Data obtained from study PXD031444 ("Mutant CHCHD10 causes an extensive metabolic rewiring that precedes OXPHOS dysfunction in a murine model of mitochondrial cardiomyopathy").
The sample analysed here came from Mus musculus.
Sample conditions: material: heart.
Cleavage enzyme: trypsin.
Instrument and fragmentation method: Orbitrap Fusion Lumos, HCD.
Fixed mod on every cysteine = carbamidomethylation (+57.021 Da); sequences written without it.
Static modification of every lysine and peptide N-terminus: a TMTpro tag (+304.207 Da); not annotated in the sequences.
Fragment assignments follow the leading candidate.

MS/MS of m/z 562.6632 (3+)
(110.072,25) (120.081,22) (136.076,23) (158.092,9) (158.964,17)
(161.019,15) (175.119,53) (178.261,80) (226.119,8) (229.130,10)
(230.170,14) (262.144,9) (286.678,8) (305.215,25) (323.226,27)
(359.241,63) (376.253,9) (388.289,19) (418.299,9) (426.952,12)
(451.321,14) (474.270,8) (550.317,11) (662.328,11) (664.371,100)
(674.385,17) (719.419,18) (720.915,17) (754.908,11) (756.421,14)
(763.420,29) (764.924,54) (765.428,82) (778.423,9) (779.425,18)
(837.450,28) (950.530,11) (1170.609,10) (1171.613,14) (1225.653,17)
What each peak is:
175.12	y1
359.24	y3
474.27	y4
674.39	y6
837.45	y7
950.53	y8
1225.65	y10
550.32	b6++
664.37	b8++
720.92	b9++
756.42	b10++
158.09	y1-NH3
229.13	y2-NH3
286.68	b2-NH3++
719.42	b3-NH3
120.08	F immonium
136.08	Y immonium
305.22	intact tag
Candidates: {"RQFIYSLDLAR": "99%"}
Mods: only the fixed ones; Chemical formula: C71[13C]7H125N19[15N]2O20; Error: +5.5 ppm; Intensity explained: 48%; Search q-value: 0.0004; Organism: Mus musculus; Order not shown by the fragments: Q2-F3